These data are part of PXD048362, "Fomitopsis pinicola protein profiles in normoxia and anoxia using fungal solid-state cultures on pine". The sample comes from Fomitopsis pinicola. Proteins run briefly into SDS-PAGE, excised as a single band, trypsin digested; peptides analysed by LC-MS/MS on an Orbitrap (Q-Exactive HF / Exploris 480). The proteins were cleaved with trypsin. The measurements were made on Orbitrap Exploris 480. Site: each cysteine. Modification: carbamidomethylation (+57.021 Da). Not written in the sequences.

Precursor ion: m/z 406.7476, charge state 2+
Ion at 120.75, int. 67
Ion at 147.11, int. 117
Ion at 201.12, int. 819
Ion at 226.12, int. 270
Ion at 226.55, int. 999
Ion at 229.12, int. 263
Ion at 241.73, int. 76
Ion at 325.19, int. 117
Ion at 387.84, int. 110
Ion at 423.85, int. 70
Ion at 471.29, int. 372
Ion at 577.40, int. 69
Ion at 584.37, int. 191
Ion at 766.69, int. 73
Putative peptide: DLLPQVK
Probability: 90%
Lower-ranked matches: none
PTMs: none
Elemental formula: C37H65N9O11
Monoisotopic mass: 811.4804 Da
Order not fixed by the main ion series: D1-L2, P4-V6
Labelled peaks: 147.11 [y1]; 471.29 [y4]; 584.37 [y5]; 229.12 [b2]; 201.12 [a2]; 226.12 [internal-PQ]; 325.19 [internal-PQV]